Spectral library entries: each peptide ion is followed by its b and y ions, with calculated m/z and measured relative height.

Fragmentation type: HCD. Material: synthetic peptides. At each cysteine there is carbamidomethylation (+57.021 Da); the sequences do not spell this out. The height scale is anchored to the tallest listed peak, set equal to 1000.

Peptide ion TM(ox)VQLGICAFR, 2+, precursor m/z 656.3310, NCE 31
990.475 2 [b9]
919.438 6 [b8]
836.445 13 [y7]
759.407 8 [b7]
723.361 109 [y6]
646.323 7 [b6]
605.807 10 [y10++]
589.301 43 [b5]
476.217 118 [b4]
393.224 84 [y3]
348.159 250 [b3]
333.673 38 [y5++]
322.187 60 [y2]
249.090 1000 [b2]
175.119 294 [y1]

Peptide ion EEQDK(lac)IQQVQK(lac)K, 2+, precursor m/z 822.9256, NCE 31
1386.759 98 [y10]
1298.622 32 [b10]
1258.700 306 [y9]
1170.564 114 [b9]
1143.673 170 [y8]
1071.495 44 [b8]
943.557 838 [y7]
830.473 1000 [y6]
815.378 105 [b6]
702.414 559 [y5]
702.294 314 [b5]
693.883 126 [y10++]
649.815 15 [b10++]
629.854 9 [y9++]
574.356 841 [y4]
572.340 44 [y8++]
536.251 86 [b8++]
502.178 188 [b4]
475.287 613 [y3]
415.740 17 [y6++]
408.193 55 [b6++]
387.151 147 [b3]
347.229 975 [y2]
259.092 361 [b2]
147.113 761 [y1]

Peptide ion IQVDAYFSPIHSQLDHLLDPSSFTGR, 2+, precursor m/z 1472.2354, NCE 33
1851.902 7 [b16]
1809.888 20 [y16]
1714.844 28 [b15]
1672.829 32 [y15]
1599.817 11 [b14]
1585.797 12 [y14]
1486.733 14 [b13]
1457.738 18 [y13]
1358.674 11 [b12]
1356.669 11 [b24++]
1351.664 7 [y24++]
1344.654 22 [y12]
1271.642 22 [b11]
1244.616 34 [y22++]
1229.627 130 [y11]
1209.098 7 [y21++]
1127.566 12 [y20++]
1092.568 28 [y10]
1054.032 20 [y19++]
1021.499 6 [b9]
1010.516 32 [y18++]
979.484 41 [y9]
924.446 8 [b8]
905.448 25 [y16++]
866.400 51 [y8]
837.414 13 [b7]
836.918 6 [y15++]
751.373 1000 [y7]
690.346 17 [b6]
654.321 14 [y6]
567.289 22 [y5]
527.282 25 [b5]
480.257 9 [y4]
456.245 25 [b4]
341.218 9 [b3]
333.188 15 [y3]
242.150 59 [b2]
232.140 8 [y2]
175.119 29 [y1]

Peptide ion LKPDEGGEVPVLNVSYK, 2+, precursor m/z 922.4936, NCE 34
1602.801 220 [y15]
1505.748 80 [y14]
1390.721 100 [y13]
1261.679 235 [y12]
1204.657 59 [y11]
1121.584 85 [b11]
1018.593 125 [y9]
925.463 57 [b9]
919.525 1000 [y8]
826.394 55 [b8]
801.904 71 [y15++]
723.404 132 [y6]
610.320 130 [y5]
496.277 67 [y4]
397.208 199 [y3]
310.176 95 [y2]
242.186 62 [b2]
147.113 160 [y1]

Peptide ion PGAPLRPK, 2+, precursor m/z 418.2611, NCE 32
738.462 783 [y7]
689.409 5 [b7]
681.441 271 [y6]
610.404 1000 [y5]
592.357 50 [b6]
513.351 62 [y4]
436.255 2 [b5]
369.735 8 [y7++]
341.224 88 [y6++]
323.171 20 [b4]
305.705 214 [y5++]
296.682 25 [b6++]
244.166 61 [y2]
226.119 646 [b3]
155.081 812 [b2]
147.113 156 [y1]

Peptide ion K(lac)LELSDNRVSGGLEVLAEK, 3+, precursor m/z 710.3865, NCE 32
1328.680 69 [b12]
1257.716 21 [y12]
1028.537 73 [b8]
1002.547 12 [y10]
965.018 149 [y18++]
927.502 79 [b17++]
915.515 17 [y9]
908.476 1000 [y17++]
843.955 205 [y16++]
787.413 493 [y15++]
743.897 142 [y14++]
688.388 51 [y6]
686.383 605 [y13++]
564.306 119 [b9++]
559.345 10 [y5]
556.334 55 [b4]
551.311 72 [y11++]
514.772 31 [b8++]
460.277 95 [y4]
443.250 505 [b3]
347.193 120 [y3]
314.207 546 [b2]
276.155 95 [y2]
147.113 466 [y1]

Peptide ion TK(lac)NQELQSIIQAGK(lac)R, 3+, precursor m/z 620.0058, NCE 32
1114.574 7 [b9]
1072.611 20 [y9]
1001.490 83 [b8]
944.552 308 [y8]
857.520 80 [y7]
786.399 50 [b6]
744.436 447 [y6]
678.362 7 [b11++]
673.315 406 [b5]
631.352 522 [y5]
614.333 97 [b10++]
544.273 157 [b4]
503.294 489 [y4]
501.249 37 [b8++]
457.733 38 [b7++]
432.257 176 [y3]
416.214 5 [b3]
393.703 155 [b6++]
375.235 49 [y2]
372.722 36 [y6++]
337.161 43 [b5++]
316.180 86 [y5++]
302.171 212 [b2]
175.119 1000 [y1]

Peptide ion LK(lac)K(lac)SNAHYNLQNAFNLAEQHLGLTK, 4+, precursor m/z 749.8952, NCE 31
1441.780 45 [y13]
1441.743 20 [b11]
1370.743 58 [y12]
1233.612 207 [b20++]
1223.674 234 [y11]
1200.601 36 [b9]
1198.609 70 [y21++]
1109.631 74 [y10]
1086.558 21 [b8]
1037.539 117 [y18++]
1036.532 27 [b17++]
1001.013 37 [b16++]
996.547 1000 [y9]
944.471 267 [b15++]
925.510 580 [y8]
923.495 19 [b7]
895.124 51 [y23+++]
842.444 286 [y15++]
813.915 321 [b13++]
799.408 224 [y21+++]
796.468 236 [y7]
786.436 98 [b6]
778.397 353 [b12++]
721.375 217 [b11++]
668.409 438 [y6]
667.678 120 [b16+++]
629.983 150 [b15+++]
612.341 106 [y11++]
600.804 146 [b9++]
555.319 356 [y10++]
542.946 461 [b13+++]
531.350 189 [y5]
519.279 137 [y14+++]
514.324 495 [b3]
498.777 479 [y9++]
481.253 100 [b11+++]
463.259 191 [y8++]
462.251 103 [b7++]
418.266 206 [y4]
398.737 63 [y7++]
361.245 148 [y3]
358.203 190 [b5++]
334.708 111 [y6++]
314.207 641 [b2]
248.160 353 [y2]
201.123 145 [b4+++]
172.113 16 [b3+++]
147.113 631 [y1]

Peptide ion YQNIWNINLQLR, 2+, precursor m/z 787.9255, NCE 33
1411.781 7 [y11]
1283.722 482 [y10]
1169.679 222 [y9]
1056.595 1000 [y8]
870.516 444 [y7]
819.378 8 [b6]
756.473 150 [y6]
705.336 19 [b5]
643.389 228 [y5]
529.346 55 [y4]
519.256 55 [b4]
416.262 55 [y3]
406.172 325 [b3]
292.129 501 [b2]
288.203 48 [y2]
175.119 128 [y1]

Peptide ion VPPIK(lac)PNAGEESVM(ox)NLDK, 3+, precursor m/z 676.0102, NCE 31
1322.589 12 [y12]
1291.653 25 [b12]
1137.509 78 [y10]
1075.578 137 [b10]
963.977 34 [y17++]
946.536 139 [b9]
889.514 232 [b8]
822.403 240 [y7]
769.382 28 [b14++]
735.371 204 [y6]
704.434 8 [b6]
636.302 254 [y5]
607.381 480 [b5]
476.226 122 [y8++]
445.261 176 [b8++]
409.742 25 [b7++]
407.265 82 [b4]
368.189 111 [y6++]
262.140 190 [y2]
245.137 9 [y4++]
197.128 209 [b2]
147.113 1000 [y1]

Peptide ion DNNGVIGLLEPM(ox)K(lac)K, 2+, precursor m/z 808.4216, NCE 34
1116.633 308 [y9]
1003.549 382 [y8]
946.528 78 [y7]
833.444 142 [y6]
720.360 125 [y5]
591.317 1000 [y4]
500.210 129 [b5]
401.142 577 [b4]
347.229 189 [y2]
344.120 71 [b3]
230.077 193 [b2]
147.113 170 [y1]

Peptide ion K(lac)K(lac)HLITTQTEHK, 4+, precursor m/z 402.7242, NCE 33
865.514 54 [b6]
764.466 134 [b5]
743.368 83 [y6]
651.382 553 [b4]
642.321 78 [y5]
538.298 1000 [b3]
514.262 315 [y4]
479.254 166 [y8++]
433.261 51 [b6++]
413.214 80 [y3]
401.239 194 [b2]
326.195 98 [b4++]
284.172 394 [y2]
269.653 125 [b3++]
201.123 64 [b2++]
147.113 262 [y1]
142.589 52 [y2++]

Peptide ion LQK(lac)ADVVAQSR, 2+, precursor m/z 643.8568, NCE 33
1045.564 1000 [y9]
845.448 805 [y8]
774.410 505 [y7]
727.398 11 [b6]
659.383 272 [y6]
628.330 32 [b5]
587.315 30 [y10++]
560.315 270 [y5]
523.285 25 [y9++]
513.303 28 [b4]
461.247 226 [y4]
442.266 280 [b3]
390.210 66 [y3]
262.151 57 [y2]
242.150 289 [b2]
175.119 148 [y1]